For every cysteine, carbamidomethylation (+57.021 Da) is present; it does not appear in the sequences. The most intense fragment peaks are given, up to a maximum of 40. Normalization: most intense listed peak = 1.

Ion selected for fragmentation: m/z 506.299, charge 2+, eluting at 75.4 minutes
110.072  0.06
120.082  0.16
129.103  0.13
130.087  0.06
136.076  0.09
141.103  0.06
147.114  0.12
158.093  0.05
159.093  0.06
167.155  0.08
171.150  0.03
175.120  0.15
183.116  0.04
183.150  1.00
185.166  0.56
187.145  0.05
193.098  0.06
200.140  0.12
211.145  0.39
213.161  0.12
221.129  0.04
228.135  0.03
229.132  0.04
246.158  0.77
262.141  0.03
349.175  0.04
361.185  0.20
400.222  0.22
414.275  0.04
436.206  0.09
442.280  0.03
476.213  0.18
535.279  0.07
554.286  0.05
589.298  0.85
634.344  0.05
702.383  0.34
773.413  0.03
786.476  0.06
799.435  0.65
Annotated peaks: y1-NH3+ (158.093) | y1+ (175.120) | int. IP-CO (183.150) | a2+ (185.166) | int. IP (211.145) | b2+ (213.161) | y2-NH3+ (229.132) | y2+ (246.158) | y3+ (361.185) | y7++ (400.222) | y4+ (476.213) | int. PIIDD (554.286) | y5+ (589.298) | y6+ (702.383) | y7+ (799.435)
First choice: VIPIIDDAR (high)
Monoisotopic mass: 1010.5760 Da
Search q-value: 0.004
Protein's organism: Candida albicans
Order not shown by the fragments: V1-I2

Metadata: Sample: Candida albicans. Recorded for this sample: material: isolated mitochondria; extract: FASP trypsin digest. Cleaved with trypsin. The measurements used LTQ Orbitrap Elite as the mass spectrometer and HCD for fragmentation.